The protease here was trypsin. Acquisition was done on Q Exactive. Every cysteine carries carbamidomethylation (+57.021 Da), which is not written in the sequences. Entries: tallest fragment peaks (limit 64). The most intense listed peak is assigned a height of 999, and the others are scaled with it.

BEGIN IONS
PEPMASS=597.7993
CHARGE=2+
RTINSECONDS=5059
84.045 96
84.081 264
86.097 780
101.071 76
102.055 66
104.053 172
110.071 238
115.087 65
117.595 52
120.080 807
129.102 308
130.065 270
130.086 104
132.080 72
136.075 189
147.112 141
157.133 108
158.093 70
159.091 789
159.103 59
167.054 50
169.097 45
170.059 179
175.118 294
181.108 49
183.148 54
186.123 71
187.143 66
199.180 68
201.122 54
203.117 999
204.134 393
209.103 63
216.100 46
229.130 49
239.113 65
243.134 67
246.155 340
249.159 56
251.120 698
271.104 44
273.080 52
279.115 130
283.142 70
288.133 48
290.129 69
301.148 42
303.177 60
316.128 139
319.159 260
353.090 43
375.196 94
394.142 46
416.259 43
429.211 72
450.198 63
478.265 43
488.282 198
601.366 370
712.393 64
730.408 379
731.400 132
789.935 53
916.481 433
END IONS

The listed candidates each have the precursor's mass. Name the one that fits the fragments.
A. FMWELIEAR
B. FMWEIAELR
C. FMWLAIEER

Best fit: A
Matches (b and y ions) = 8 for A, 6 for B and 4 for C.

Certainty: 99%
Peak annotations: 175.118 -> y1, 246.155 -> y2, 375.196 -> y3, 488.282 -> y4, 601.366 -> y5, 730.408 -> y6, 916.481 -> y7, 279.115 -> b2, 158.093 -> y1-17, 229.130 -> y2-17, 712.393 -> y6-18, 251.120 -> a2, 243.134 -> internal EL, 288.133 -> internal WE-28, 316.128 -> internal WE, 429.211 -> internal WEL, 84.045 -> immonium E-18, 86.097 -> immonium L/I, 102.055 -> immonium E, 104.053 -> immonium M, 120.080 -> immonium F, 159.091 -> immonium W